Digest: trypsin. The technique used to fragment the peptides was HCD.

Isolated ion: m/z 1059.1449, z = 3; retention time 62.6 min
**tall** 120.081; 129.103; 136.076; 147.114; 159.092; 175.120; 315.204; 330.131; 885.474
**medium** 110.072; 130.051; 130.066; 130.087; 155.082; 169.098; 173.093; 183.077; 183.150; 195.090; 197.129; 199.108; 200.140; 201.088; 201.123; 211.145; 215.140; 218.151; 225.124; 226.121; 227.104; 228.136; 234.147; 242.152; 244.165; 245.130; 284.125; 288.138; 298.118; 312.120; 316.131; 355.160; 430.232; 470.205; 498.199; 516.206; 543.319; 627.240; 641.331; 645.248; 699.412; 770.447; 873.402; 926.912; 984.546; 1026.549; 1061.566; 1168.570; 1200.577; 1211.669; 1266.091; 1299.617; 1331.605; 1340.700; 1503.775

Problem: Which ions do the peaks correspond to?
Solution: 129.103: y1-H2O, 130.087: y1-NH3, 136.076: imm(Y), 147.114: y1, 159.092: imm(W), 169.098: PA internal, 173.093: a2, 183.077: b2-H2O, 200.140: y2-H2O, 201.088: b2, 201.123: y2-NH3, 218.151: y2, 228.136: NL internal, 284.125: DPA internal, 288.138: EW-CO internal, 298.118: EW-H2O internal, 312.120: b3-H2O, 315.204: y3, 316.131: EW internal, 330.131: b3, 430.232: y4, 498.199: b4-H2O, 516.206: b4, 543.319: y5, 627.240: b5-H2O, 645.248: b5, 699.412: y7, 770.447: y8, 885.474: y9, 984.546: y10, 1200.577: y22²⁺, 1211.669: y12, 1266.091: y23²⁺, 1340.700: y13, 1503.775: y14

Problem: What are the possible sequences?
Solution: EAEWEMGYNAM[Oxidation]TDKYENLVDAGVIDPAK (probable, 95%)